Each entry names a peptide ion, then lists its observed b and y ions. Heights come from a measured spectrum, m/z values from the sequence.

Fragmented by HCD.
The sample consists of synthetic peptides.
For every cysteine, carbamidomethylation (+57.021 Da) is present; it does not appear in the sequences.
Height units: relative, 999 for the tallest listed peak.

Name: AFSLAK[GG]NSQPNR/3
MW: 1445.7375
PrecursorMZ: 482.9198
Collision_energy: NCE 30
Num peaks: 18
175.119 90 y1
193.611 50 y3^2
219.113 240 b2
289.162 30 y2
306.145 80 b3
358.178 30 y6^2
386.215 999 y3
419.229 20 b4
479.247 170 y7^2
514.273 170 y4
514.765 230 y8^2
571.307 90 y9^2
601.305 250 y5
614.823 140 y10^2
715.348 490 y6
732.404 30 b6
957.486 120 y7
1028.523 150 y8

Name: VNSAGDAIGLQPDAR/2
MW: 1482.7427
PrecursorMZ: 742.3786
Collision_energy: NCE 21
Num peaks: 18
175.119 80 y1
214.119 120 b2
246.156 160 y2
372.188 80 b4
458.236 559 y4
586.294 360 y5
615.273 80 b7
635.823 160 y13^2
699.378 80 y6
728.357 200 b8
756.400 999 y7
869.484 280 y8
898.463 160 b10
940.521 160 y9
1026.521 280 b11
1055.548 80 y10
1112.569 360 y11
1270.639 200 y13

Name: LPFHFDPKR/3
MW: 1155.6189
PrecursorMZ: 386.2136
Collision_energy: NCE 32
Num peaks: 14
175.119 290 y1
200.637 999 y3^2
211.144 30 b2
303.214 400 y2
400.214 440 y6^2
400.267 889 y3
473.748 120 y7^2
495.271 20 b4
515.294 110 y4
522.275 80 y8^2
662.362 350 y5
757.367 40 b6
799.421 150 y6
946.489 40 y7

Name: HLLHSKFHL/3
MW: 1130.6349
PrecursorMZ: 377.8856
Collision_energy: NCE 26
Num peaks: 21
132.102 250 y1
251.150 999 b2
269.161 230 y2
272.666 10 y4^2
294.666 60 b5^2
316.182 150 y5^2
358.714 50 b6^2
364.234 370 b3
384.711 240 y6^2
416.229 160 y3
432.248 130 b7^2
441.253 150 y7^2
497.795 140 y8^2
500.777 400 b8^2
544.324 100 y4
588.325 10 b5
631.356 300 y5
716.420 20 b6
768.415 100 y6
863.489 30 b7
881.499 30 y7